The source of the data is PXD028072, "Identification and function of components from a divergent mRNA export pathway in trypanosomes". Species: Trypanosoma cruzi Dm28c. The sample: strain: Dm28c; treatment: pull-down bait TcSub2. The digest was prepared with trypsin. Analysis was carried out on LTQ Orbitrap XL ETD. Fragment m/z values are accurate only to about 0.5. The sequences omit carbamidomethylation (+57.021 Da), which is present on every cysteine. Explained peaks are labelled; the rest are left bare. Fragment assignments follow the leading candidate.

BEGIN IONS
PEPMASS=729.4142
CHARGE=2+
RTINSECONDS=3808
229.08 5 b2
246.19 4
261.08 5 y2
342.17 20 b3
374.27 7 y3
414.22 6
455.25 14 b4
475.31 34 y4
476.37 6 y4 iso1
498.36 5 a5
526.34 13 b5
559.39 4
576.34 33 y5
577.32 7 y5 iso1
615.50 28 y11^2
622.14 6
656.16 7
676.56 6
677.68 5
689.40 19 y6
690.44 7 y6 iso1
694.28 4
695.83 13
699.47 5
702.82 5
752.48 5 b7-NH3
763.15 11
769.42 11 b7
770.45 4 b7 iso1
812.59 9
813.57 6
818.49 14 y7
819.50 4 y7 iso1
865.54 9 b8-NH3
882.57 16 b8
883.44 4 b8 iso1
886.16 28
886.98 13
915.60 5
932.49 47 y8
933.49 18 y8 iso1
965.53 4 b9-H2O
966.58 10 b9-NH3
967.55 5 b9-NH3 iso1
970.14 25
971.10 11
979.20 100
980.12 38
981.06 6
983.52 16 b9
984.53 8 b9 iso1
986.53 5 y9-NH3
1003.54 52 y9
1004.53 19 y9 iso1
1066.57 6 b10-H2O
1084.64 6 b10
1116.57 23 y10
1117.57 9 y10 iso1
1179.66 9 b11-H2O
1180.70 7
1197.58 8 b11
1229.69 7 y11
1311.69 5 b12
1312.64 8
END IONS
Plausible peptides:
- DILLANELTTLNK (confidence 99%)
Modifications: none; Precursor mass error: +0.1 ppm; Intensity explained: 61%; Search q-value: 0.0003; Species: Trypanosoma cruzi; Observed mass: 1456.814 Da; Residues the ladder does not order: D1-I2